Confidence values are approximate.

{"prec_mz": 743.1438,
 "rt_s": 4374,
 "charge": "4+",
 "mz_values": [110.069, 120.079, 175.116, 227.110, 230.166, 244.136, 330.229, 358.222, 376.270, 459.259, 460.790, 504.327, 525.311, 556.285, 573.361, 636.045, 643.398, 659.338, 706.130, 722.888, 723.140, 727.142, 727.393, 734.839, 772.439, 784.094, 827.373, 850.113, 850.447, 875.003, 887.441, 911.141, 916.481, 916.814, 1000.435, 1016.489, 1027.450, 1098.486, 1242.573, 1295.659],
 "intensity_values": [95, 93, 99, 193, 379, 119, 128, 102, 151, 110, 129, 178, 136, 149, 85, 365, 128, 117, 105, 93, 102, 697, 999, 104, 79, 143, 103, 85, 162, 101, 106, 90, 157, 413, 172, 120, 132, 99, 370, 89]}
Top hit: [+229.1629]-QM[+15.9949]DTNNDGK[+229.1629]LSLEEFIRGAK[+229.1629]
ID confidence: 90%
Monoisotopic mass: 2968.5897 Da
Intensity explained: 57%
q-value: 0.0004
Source protein: Neuron-specific calcium-binding protein hippocalcin (Hpca, P84075)
Protein's organism: Mus musculus
Measured neutral mass: 2968.546 Da
Stretches of unproven order: M2-D3, T4-D7, G8-E13, F15-R17, G18-A19
Peak annotations: imm. F 120.08, tag ion 230.17, a1 330.23, b1 358.22, y1 376.27, y6(2+) 460.79, y3 504.33, y7(2+) 525.31, b3-64 556.29, y13(3+) 636.05, y4-17 643.40, prec-64(4+) 727.14, prec-64(4+) isotope 727.39, y17(3+) 784.09, b12-18(2+) 887.44, b7-64 1000.44, b14-18(2+) 1016.49

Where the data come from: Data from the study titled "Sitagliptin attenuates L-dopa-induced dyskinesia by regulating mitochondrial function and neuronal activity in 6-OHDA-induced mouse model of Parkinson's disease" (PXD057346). Sample from Mus musculus. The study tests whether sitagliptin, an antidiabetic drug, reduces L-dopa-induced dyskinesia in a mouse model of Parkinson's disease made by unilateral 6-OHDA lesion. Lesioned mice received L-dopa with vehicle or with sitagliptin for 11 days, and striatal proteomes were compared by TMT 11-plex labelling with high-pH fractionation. The sample: run type: fraction series; material: striatum; mixed conditions: vehicle + L-dopa and sitagliptin + L-dopa; fraction: fraction 11. Proteolytic enzyme: trypsin. Instrument: Orbitrap Exploris 240; fragmentation: HCD.